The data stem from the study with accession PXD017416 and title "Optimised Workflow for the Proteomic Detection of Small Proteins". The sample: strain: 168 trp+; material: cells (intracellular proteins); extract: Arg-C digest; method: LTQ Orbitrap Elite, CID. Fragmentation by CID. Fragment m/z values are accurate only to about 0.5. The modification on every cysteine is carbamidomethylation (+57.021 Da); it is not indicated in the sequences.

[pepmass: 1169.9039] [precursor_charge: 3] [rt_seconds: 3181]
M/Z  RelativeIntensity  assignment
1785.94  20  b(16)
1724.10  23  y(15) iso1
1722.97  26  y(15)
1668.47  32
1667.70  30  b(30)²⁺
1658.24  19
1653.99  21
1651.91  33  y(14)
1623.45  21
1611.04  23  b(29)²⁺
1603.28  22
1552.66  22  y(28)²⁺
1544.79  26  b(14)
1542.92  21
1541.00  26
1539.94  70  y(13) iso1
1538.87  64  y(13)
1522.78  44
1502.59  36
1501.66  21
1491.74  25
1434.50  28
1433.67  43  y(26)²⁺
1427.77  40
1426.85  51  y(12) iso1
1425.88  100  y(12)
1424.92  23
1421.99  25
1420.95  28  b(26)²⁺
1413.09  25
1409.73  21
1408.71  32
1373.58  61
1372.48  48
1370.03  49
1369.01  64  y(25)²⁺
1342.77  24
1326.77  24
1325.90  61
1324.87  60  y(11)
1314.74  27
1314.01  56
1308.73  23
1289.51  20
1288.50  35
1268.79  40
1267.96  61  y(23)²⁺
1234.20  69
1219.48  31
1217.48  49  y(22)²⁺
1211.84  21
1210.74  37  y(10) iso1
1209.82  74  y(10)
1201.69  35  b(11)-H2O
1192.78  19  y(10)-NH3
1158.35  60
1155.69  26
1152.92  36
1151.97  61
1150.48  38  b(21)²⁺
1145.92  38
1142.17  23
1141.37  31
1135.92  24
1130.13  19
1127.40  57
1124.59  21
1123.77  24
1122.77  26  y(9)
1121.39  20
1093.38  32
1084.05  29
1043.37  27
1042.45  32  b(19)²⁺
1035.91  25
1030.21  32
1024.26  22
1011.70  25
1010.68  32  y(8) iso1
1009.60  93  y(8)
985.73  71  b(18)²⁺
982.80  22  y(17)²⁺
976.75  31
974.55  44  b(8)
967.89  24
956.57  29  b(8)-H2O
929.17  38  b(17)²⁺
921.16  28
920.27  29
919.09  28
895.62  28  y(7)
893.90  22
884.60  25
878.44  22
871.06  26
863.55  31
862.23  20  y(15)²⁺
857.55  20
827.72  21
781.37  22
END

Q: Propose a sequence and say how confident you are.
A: EFKTHESDTGSPEVQIAILTDSINNLNEHLR
Match confidence: 99%

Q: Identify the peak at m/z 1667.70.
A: The m/z 1667.70 peak is b(30)²⁺, meaning the first 30 residues (EFKTHESDTGSPEVQIAILTDSINNLNEHL), charge 2+.

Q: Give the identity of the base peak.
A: m/z 1425.88 = y(12); the last 12 residues (TDSINNLNEHLR), charge 1+.

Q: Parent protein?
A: Small ribosomal subunit protein uS15 (rpsO, P21473), residues 14 to 44.

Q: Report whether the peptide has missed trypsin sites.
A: Cleavage did not occur after K3; the total is 1.